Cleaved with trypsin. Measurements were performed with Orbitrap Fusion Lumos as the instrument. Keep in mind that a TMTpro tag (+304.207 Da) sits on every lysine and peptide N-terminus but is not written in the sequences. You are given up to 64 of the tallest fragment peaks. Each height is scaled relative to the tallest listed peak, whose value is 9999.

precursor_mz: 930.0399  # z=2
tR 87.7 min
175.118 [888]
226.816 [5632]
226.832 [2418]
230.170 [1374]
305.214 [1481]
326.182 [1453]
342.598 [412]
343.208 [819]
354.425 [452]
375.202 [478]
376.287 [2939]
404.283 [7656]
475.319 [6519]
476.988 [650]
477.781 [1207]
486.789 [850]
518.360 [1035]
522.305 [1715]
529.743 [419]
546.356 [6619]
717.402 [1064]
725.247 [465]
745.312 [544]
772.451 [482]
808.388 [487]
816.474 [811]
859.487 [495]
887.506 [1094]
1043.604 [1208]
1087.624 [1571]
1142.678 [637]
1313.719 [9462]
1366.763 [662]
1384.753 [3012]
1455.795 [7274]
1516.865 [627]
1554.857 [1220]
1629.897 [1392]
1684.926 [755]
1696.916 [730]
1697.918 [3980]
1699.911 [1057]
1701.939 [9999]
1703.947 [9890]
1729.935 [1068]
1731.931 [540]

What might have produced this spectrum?
VAAPESLAVLFNPAR (99%)

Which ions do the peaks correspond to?
175.118  y(1)
305.214  intact tag
326.182  y(3)-17
343.208  y(3)
375.202  int. LFN
376.287  a(1)
404.283  b(1)
475.319  b(2)
518.360  a(3)
546.356  b(3)
717.402  y(6)
772.451  b(5)
816.474  y(7)
859.487  b(6)
887.506  y(8)
1043.604  b(8)
1087.624  y(10)
1142.678  b(9)
1313.719  y(12)
1384.753  y(13)
1455.795  y(14)
1516.865  b(12)